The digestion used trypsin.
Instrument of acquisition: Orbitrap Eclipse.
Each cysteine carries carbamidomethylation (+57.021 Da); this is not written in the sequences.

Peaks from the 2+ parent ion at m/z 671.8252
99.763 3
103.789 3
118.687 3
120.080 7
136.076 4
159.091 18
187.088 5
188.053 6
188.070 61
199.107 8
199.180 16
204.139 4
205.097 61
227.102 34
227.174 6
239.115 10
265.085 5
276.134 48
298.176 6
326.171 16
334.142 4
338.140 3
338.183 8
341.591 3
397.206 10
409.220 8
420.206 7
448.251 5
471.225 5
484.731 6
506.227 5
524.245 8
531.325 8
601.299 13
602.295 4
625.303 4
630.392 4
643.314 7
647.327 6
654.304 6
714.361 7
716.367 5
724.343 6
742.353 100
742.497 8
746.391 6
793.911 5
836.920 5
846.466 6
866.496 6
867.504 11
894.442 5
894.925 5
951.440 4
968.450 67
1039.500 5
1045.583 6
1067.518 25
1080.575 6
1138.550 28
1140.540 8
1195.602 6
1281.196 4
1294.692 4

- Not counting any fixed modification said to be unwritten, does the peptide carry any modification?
  The answer is no.

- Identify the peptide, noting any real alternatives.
  1. THVADFAPEVAW [high]

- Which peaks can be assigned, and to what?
  120.080 -> Imm-F, 159.091 -> Imm-W, 187.088 -> y1-H2O, 199.107 -> int PE-CO, 205.097 -> y1, 227.102 -> int PE, 239.115 -> b2, 276.134 -> y2, 326.171 -> int PEV, 334.142 -> int ADF, 338.183 -> b3, 397.206 -> int APEV, 409.220 -> b4, 420.206 -> b8++, 484.731 -> b9++, 524.245 -> b5, 601.299 -> y5, 714.361 -> a7, 724.343 -> b7-H2O, 742.353 -> b7, 968.450 -> b9, 1067.518 -> b10, 1138.550 -> b11

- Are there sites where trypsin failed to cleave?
  None present.

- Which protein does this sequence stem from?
  Bifunctional glutamate/proline--tRNA ligase (EPRS1, P07814), residues 1092 to 1103.

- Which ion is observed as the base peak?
  The m/z 742.353 peak is b7, meaning the first 7 residues (THVADFA), charge 1+.

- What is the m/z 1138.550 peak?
  m/z 1138.550 is labelled b11, which refers to the first 11 residues (THVADFAPEVA), charge 1+.